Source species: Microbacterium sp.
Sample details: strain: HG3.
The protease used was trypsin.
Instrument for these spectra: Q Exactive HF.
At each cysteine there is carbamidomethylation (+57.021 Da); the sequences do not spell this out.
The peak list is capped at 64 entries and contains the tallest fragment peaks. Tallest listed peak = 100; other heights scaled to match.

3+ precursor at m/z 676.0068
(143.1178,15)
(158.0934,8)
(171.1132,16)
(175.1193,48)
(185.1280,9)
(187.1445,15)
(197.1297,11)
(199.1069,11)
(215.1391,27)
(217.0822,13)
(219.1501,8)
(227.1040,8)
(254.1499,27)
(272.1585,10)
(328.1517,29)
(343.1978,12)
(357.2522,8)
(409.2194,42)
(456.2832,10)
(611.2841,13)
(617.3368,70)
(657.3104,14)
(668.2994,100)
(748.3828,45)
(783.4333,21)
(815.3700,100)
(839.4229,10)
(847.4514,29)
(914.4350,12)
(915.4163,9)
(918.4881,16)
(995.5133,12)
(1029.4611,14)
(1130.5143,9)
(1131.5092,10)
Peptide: LTGIAPTEITDVFGSDAYR
Chance of being right: 0.99
PTMs: none
Monoisotopic mass: 2025.0055 Da
Intensity explained: 73%
Bonds covered: 12 of 18
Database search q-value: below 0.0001
Residues the ladder does not order: L1-T2, I4-A5, P6-E8, S15-D16, A17-Y18
What each peak is: 143.1178 internal-GI-CO, 158.0934 y1-NH3, 171.1132 internal-GI, 175.1193 y1, 185.1280 internal-IA, 187.1445 a2, 197.1297 b2-H2O, 199.1069 internal-PT, 215.1391 b2, 217.0822 internal-TD, 254.1499 b3-H2O, 272.1585 b3, 328.1517 internal-PTE, 343.1978 internal-TGIA, 409.2194 y3, 456.2832 b5, 611.2841 y5, 657.3104 internal-PTEITD, 668.2994 y6, 783.4333 b8, 815.3700 y7, 914.4350 y8, 1029.4611 y9, 1130.5143 y10, 1131.5092 y10 13C
Looks chimeric with: PEASANIGVVGLAVMGSNLAR, charge 3, m/z 676.03; its peaks: 227.1040 b2, 617.3368 y6, 748.3828 y7, 839.4229 b9, 847.4514 y8, 918.4881 y9, 995.5133 b11